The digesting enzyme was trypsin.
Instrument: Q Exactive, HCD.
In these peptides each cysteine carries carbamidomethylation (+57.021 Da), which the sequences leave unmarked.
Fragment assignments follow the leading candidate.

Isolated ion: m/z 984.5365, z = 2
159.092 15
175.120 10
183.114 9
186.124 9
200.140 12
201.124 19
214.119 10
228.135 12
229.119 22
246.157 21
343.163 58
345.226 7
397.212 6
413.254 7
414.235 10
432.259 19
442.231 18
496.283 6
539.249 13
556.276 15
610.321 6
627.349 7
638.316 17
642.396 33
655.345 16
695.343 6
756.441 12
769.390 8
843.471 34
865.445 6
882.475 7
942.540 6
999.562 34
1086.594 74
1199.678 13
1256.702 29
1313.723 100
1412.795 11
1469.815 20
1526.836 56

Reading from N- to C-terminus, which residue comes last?
R, arginine.

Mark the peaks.
175.120 = y1 +R | 246.157 = y2 +A | 345.226 = y3 +V | 432.259 = y4 +S | 642.396 = y6 +PI | 756.441 = y7 +N | 843.471 = y8 +S | 942.540 = y9 +V | 999.562 = y10 +G | 1086.594 = y11 +S | 1199.678 = y12 +I | 1256.702 = y13 +G | 1313.723 = y14 +G | 1412.795 = y15 +V | 1469.815 = y16 +G | 1526.836 = y17 +G | 229.119 = b2 +DL | 343.163 = b3 +N | 442.231 = b4 +V | 556.276 = b6 +GG | 655.345 = b7 +V | 769.390 = b9 +GG | 882.475 = b10 +I | 539.249 = b6-NH3 | 638.316 = b7-NH3 | 695.343 = b8-NH3 | 865.445 = b10-NH3 | 201.124 = a2 | 414.235 = a4 | 627.349 = a7 | 186.124 = int(NV-CO) | 200.140 = int(LN-CO) | 214.119 = int(NV) | 228.135 = int(LN)

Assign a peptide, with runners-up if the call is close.
DLNVGGVGGISGVSNPISVAR (near certain)